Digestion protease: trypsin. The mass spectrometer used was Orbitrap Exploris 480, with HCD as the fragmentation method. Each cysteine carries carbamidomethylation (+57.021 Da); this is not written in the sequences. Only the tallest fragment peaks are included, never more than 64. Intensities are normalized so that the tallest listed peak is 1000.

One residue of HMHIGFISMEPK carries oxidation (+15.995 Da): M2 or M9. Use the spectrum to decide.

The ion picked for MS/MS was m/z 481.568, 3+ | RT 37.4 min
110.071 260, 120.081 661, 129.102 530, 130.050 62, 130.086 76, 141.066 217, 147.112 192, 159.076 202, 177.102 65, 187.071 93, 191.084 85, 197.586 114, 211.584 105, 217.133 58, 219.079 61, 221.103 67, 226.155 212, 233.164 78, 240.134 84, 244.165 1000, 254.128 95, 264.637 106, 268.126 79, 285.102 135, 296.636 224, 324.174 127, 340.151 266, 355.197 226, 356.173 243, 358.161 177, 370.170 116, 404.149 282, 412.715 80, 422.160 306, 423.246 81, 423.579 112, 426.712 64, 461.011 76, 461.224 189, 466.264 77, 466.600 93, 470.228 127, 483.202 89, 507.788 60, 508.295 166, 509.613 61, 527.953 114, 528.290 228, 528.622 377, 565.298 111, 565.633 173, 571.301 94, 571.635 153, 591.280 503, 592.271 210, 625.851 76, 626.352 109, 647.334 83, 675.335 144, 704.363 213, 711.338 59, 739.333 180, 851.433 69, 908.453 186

The peptide is HM[+15.9949]HIGFISMEPK; the site is M2. b(5)^2+ at 296.636, b(3) at 422.160 and y(5) at 591.280 will fit M2 but will not fit M9.

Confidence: 99%
Annotated peaks: 147.112 y(1); 244.165 y(2); 591.280 y(5); 704.363 y(6); 851.433 y(7); 908.453 y(8); 285.102 b(2); 422.160 b(3); 211.584 b(3)^2+; 268.126 b(4)^2+; 592.271 b(5); 296.636 b(5)^2+; 739.333 b(6); 370.170 b(6)^2+; 426.712 b(7)^2+; 470.228 b(8)^2+; 129.102 y(1)-H2O; 130.086 y(1)-NH3; 226.155 y(2)-H2O; 355.197 y(3)-H2O; 221.103 b(2)-CH4SO; 358.161 b(3)-CH4SO; 404.149 b(3)-H2O; 675.335 b(6)-CH4SO; 461.224 b(8)-H2O^2+; 711.338 a(6); 191.084 int(SM-CO); 219.079 int(SM); 110.071 imm(H); 120.081 imm(F)